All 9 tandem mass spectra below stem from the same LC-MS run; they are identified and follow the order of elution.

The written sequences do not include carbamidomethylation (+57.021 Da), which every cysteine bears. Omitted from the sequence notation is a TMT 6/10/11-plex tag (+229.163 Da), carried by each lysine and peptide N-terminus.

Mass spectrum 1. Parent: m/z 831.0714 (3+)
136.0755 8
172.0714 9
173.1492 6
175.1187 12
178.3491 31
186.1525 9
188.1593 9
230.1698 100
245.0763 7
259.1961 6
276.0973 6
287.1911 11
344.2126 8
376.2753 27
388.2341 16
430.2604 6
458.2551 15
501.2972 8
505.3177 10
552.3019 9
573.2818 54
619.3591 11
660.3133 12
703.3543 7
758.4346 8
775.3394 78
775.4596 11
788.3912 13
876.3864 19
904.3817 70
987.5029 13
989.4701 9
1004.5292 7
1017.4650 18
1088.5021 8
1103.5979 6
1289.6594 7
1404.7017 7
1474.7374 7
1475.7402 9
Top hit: GGNDSDELANGEVGGDRNEK
Certainty: 0.99
Molecular formula: C94[13C]8H165N29[15N]2O41
Precursor mass error: -2.6 ppm
Observed mass: 2490.192 Da
Matched peaks:
172.0714 → internal-GN
230.1698 → tag ion
245.0763 → internal-DE
259.1961 → a1
287.1911 → b1
344.2126 → b2
376.2753 → y1
388.2341 → y4²⁺
430.2604 → a3
458.2551 → b3
505.3177 → y2
552.3019 → y8²⁺
573.2818 → b4
619.3591 → y3
660.3133 → b5
758.4346 → y4-NH3
775.3394 → b6
775.4596 → y4
876.3864 → a7
904.3817 → b7
987.5029 → y7-NH3
989.4701 → a8
1004.5292 → y7
1017.4650 → b8
1088.5021 → b9
1103.5979 → y8
1289.6594 → y10
1474.7374 → y12
1475.7402 → y12 13C

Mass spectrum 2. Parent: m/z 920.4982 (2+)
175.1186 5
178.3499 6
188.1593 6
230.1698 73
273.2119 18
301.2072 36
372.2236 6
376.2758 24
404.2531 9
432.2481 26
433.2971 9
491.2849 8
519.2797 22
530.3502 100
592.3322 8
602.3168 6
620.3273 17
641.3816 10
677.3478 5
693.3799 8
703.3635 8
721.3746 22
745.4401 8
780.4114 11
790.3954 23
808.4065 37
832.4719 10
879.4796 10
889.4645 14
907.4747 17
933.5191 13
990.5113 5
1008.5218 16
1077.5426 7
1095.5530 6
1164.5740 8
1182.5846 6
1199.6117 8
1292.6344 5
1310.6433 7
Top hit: AMSTTSVTSSQPGK
Certainty: 0.99
Molecular formula: C71[13C]8H136N18[15N]2O27S
Precursor mass error: +0.3 ppm
Observed mass: 1838.982 Da
Matched peaks:
230.1698 → tag ion
273.2119 → a1
301.2072 → b1
376.2758 → y1
404.2531 → a2
432.2481 → b2
433.2971 → y2
491.2849 → a3
519.2797 → b3
530.3502 → y3
592.3322 → a4
602.3168 → b4-H2O
620.3273 → b4
641.3816 → y4-NH3
693.3799 → a5
703.3635 → b5-H2O
721.3746 → b5
745.4401 → y5
780.4114 → a6
790.3954 → b6-H2O
808.4065 → b6
832.4719 → y6
879.4796 → a7
889.4645 → b7-H2O
907.4747 → b7
933.5191 → y7
990.5113 → b8-H2O
1008.5218 → b8
1077.5426 → b9-H2O
1095.5530 → b9
1164.5740 → b10-H2O
1182.5846 → b10
1292.6344 → b11-H2O
1310.6433 → b11

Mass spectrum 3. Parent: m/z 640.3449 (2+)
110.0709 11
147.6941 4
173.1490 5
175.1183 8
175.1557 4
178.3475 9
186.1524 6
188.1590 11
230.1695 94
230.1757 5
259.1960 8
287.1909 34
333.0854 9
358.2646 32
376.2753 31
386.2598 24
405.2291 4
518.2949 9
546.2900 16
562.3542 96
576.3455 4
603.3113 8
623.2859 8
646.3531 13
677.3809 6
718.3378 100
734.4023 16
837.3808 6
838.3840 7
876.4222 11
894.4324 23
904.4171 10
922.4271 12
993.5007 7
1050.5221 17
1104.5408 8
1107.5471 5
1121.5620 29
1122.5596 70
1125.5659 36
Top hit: GVCGDWK
Certainty: 0.99
Molecular formula: C51[13C]8H92N12[15N]2O15S
Precursor mass error: -3.4 ppm
Observed mass: 1278.675 Da
Matched peaks:
230.1695 → tag ion
259.1960 → a1
287.1909 → b1
333.0854 → internal-CGD
358.2646 → a2
376.2753 → y1
386.2598 → b2
518.2949 → a3
546.2900 → b3
562.3542 → y2
603.3113 → b4
677.3809 → y3
718.3378 → b5
734.4023 → y4
876.4222 → y5-H2O
894.4324 → y5
904.4171 → b6
993.5007 → y6

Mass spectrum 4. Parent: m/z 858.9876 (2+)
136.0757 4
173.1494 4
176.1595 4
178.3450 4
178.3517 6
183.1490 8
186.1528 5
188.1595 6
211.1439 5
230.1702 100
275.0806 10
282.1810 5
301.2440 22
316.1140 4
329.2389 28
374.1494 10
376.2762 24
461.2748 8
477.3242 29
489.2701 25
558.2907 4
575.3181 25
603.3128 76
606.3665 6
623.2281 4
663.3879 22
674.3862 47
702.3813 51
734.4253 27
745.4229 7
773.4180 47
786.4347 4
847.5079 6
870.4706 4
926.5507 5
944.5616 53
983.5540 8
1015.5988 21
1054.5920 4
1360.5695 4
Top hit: VCNVAPIAGETK
Certainty: 0.99
Molecular formula: C69[13C]8H131N17[15N]2O22S
Precursor mass error: -2.3 ppm
Observed mass: 1715.961 Da
Matched peaks:
183.1490 → internal-PI-CO
211.1439 → internal-PI
230.1702 → tag ion
275.0806 → internal-CN
282.1810 → internal-API
301.2440 → a1
329.2389 → b1
374.1494 → internal-CNV
376.2762 → y1
461.2748 → a2
477.3242 → y2
489.2701 → b2
575.3181 → a3
603.3128 → b3
606.3665 → y3
663.3879 → y4
674.3862 → a4
702.3813 → b4
734.4253 → y5
745.4229 → a5
773.4180 → b5
847.5079 → y6
870.4706 → b6
926.5507 → y7-H2O
944.5616 → y7
983.5540 → b7
1015.5988 → y8
1054.5920 → b8

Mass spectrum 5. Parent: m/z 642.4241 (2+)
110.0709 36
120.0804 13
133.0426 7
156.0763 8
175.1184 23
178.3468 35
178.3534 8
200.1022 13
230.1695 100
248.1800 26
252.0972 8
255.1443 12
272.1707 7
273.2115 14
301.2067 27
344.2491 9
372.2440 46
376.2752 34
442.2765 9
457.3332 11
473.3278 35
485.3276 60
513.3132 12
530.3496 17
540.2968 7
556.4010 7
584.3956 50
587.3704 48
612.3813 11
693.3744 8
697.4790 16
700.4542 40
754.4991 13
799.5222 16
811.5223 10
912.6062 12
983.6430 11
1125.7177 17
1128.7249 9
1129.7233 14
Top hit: AALVLGGPK
Certainty: 0.99
Molecular formula: C54[13C]8H108N12[15N]2O14
Precursor mass error: -3.3 ppm
Observed mass: 1282.834 Da
Matched peaks:
230.1695 → tag ion
273.2115 → a1
301.2067 → b1
344.2491 → a2
372.2440 → b2
376.2752 → y1
457.3332 → a3
473.3278 → y2
485.3276 → b3
530.3496 → y3
556.4010 → a4
584.3956 → b4
587.3704 → y4
697.4790 → b5
700.4542 → y5
754.4991 → b6
799.5222 → y6
811.5223 → b7
912.6062 → y7
983.6430 → y8

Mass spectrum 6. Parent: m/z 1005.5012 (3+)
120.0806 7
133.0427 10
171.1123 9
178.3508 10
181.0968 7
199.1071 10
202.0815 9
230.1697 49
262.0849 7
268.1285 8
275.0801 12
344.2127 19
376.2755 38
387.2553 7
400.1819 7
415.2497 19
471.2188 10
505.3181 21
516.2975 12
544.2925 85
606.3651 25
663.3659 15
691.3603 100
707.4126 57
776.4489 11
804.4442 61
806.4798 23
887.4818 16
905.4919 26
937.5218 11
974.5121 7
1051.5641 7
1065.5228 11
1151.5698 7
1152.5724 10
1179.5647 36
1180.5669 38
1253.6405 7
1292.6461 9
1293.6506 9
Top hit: NAEFLTCNIPTSNASNNMVTTEK
Certainty: 0.99
Molecular formula: C121[13C]8H210N32[15N]2O44S2
Precursor mass error: -2.4 ppm
Observed mass: 3013.482 Da
Matched peaks:
120.0806 → F immonium
133.0427 → C(cam) immonium
171.1123 → internal-PT-CO
181.0968 → internal-PT-H2O
199.1071 → internal-PT
202.0815 → internal-SN
230.1697 → tag ion
262.0849 → internal-TC
275.0801 → internal-CN
344.2127 → b1
376.2755 → y1
387.2553 → a2
400.1819 → internal-PTSN
415.2497 → b2
471.2188 → internal-PTSNA
505.3181 → y2
516.2975 → a3
544.2925 → b3
606.3651 → y3
663.3659 → a4
691.3603 → b4
707.4126 → y4
776.4489 → a5
804.4442 → b5
806.4798 → y5
887.4818 → b6-H2O
905.4919 → b6
937.5218 → y6
1051.5641 → y7
1065.5228 → b7
1151.5698 → a8
1152.5724 → a8 13C
1179.5647 → b8
1180.5669 → b8 13C
1292.6461 → b9
1293.6506 → b9 13C

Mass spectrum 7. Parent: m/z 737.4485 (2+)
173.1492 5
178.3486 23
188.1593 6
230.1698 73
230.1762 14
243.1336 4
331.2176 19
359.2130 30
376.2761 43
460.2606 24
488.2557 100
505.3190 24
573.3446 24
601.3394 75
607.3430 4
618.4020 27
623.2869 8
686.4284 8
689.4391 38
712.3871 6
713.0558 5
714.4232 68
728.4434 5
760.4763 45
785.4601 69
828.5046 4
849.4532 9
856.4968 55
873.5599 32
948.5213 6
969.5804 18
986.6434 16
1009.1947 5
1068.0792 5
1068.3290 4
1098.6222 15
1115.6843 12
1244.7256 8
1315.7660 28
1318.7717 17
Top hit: EEILAALEK
Certainty: 0.99
Molecular formula: C61[13C]8H118N12[15N]2O20
Precursor mass error: -2.1 ppm
Observed mass: 1472.882 Da
Matched peaks:
230.1698 → tag ion
243.1336 → internal-EI
331.2176 → a1
359.2130 → b1
376.2761 → y1
460.2606 → a2
488.2557 → b2
505.3190 → y2
573.3446 → a3
601.3394 → b3
618.4020 → y3
686.4284 → a4
689.4391 → y4
714.4232 → b4
728.4434 → prec-H2O²⁺
760.4763 → y5
785.4601 → b5
828.5046 → a6
856.4968 → b6
873.5599 → y6
969.5804 → b7
986.6434 → y7
1098.6222 → b8
1115.6843 → y8

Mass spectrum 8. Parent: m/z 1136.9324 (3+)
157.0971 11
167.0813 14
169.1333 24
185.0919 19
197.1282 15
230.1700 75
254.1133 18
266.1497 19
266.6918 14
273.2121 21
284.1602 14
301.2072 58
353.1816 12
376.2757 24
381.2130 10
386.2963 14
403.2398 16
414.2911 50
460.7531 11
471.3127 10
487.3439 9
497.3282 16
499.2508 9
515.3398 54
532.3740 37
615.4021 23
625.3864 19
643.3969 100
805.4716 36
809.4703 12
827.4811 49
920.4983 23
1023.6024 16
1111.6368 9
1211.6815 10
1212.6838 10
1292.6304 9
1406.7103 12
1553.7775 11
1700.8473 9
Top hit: ALTQPSPVSTPSSVQFFLQEDDSADRK
Certainty: 0.90
Molecular formula: C144[13C]8H240N36[15N]2O50
Precursor mass error: +4.1 ppm
Observed mass: 3407.775 Da
Matched peaks:
157.0971 → internal-PS-CO
167.0813 → internal-PS-H2O
169.1333 → internal-PV-CO
185.0919 → internal-PS
197.1282 → internal-PV
230.1700 → tag ion
266.1497 → internal-SPV-H2O
266.6918 → y2²⁺
273.2121 → a1
284.1602 → internal-SPV
301.2072 → b1
376.2757 → y1
381.2130 → internal-PSPV
386.2963 → a2
403.2398 → y5²⁺
414.2911 → b2
460.7531 → y6²⁺
487.3439 → a3
497.3282 → b3-H2O
499.2508 → internal-PSSVQ
515.3398 → b3
532.3740 → y2
615.4021 → a4
625.3864 → b4-H2O
643.3969 → b4
805.4716 → y5
809.4703 → b6-H2O
827.4811 → b6
920.4983 → y6
1023.6024 → b8
1211.6815 → b10
1212.6838 → b10 13C
1292.6304 → y9

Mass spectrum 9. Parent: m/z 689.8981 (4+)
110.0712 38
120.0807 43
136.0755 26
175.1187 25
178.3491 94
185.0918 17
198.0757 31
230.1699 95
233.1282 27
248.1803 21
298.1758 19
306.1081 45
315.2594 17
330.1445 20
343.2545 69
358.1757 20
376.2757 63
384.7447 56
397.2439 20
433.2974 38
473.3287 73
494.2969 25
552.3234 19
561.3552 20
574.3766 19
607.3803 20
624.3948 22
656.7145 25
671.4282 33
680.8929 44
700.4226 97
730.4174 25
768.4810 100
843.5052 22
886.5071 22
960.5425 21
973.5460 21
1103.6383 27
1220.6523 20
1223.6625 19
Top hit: LPPYPYSPPSLVIPTHPPTPK
Certainty: 0.90
Molecular formula: C128[13C]8H208N26[15N]2O32
Precursor mass error: -3.1 ppm
Observed mass: 2755.563 Da
Matched peaks:
110.0712 → H immonium
136.0755 → Y immonium
185.0918 → internal-SP
230.1699 → tag ion
298.1758 → internal-PSL
315.2594 → a1
343.2545 → b1
358.1757 → internal-PPY
376.2757 → y1
384.7447 → y5²⁺
397.2439 → internal-PSLV
473.3287 → y2
494.2969 → internal-PPSLV
552.3234 → y8²⁺
574.3766 → y3
607.3803 → internal-PPSLVI
671.4282 → y4
700.4226 → b4
768.4810 → y5
960.5425 → b6
1103.6383 → y8
1223.6625 → b9-H2O

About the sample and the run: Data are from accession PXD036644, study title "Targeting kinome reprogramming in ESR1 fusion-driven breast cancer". Species listed for the study: Homo sapiens and Mus musculus. The sample: material: patient-derived xenograft tumor; clinical group: ER-positive breast cancer; fraction: 04. Digest: trypsin. The spectra come from LTQ Orbitrap, and fragmentation was by HCD.